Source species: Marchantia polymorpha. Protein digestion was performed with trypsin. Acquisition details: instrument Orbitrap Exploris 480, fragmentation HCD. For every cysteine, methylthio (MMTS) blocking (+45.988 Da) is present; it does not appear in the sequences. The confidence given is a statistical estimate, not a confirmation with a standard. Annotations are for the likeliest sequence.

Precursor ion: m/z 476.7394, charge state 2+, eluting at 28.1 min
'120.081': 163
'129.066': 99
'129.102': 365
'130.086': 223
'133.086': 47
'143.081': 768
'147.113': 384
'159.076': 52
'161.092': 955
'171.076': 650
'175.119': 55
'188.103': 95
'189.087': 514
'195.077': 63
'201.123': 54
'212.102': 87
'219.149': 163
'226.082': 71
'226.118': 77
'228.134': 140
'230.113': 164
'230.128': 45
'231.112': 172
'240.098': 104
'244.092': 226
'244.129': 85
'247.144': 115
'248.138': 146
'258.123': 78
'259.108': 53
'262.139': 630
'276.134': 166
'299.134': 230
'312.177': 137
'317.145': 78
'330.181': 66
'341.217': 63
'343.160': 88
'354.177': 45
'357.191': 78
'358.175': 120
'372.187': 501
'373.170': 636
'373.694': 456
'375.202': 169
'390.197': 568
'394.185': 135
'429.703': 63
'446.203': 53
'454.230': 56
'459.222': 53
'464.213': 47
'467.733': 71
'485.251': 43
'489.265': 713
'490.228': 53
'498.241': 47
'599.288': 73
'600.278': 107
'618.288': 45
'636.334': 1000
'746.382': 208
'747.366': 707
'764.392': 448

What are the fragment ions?
120.081 [imm. F], 129.102 [y1-18], 130.086 [y1-17], 147.113 [y1], 161.092 [a2], 171.076 [b2-18], 189.087 [b2], 212.102 [internal TQ-18], 219.149 [internal FV-28], 228.134 [internal VQ], 230.113 [internal TQ], 244.092 [internal QD], 244.129 [y2-18], 247.144 [internal FV], 248.138 [internal QF-28], 262.139 [y2], 276.134 [internal QF], 299.134 [b3-18], 317.145 [b3], 343.160 [internal VQD], 372.187 [y3-18], 373.170 [y3-17], 373.694 [y6-18^2+], 375.202 [internal QFV], 390.197 [y3], 446.203 [b4-18], 464.213 [b4], 467.733 [prec-18^2+], 489.265 [y4], 490.228 [internal FVQD], 636.334 [y5], 746.382 [y6-18], 747.366 [y6-17], 764.392 [y6]

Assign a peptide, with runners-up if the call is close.
STQFVQDK, probability 99%

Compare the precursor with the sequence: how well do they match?
m/z calculated: 476.7404. Resulting error: -2.0 ppm.

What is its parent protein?
Uncharacterized protein (AXG93_1793s1280, A0A176WJ48), residues 47 to 54.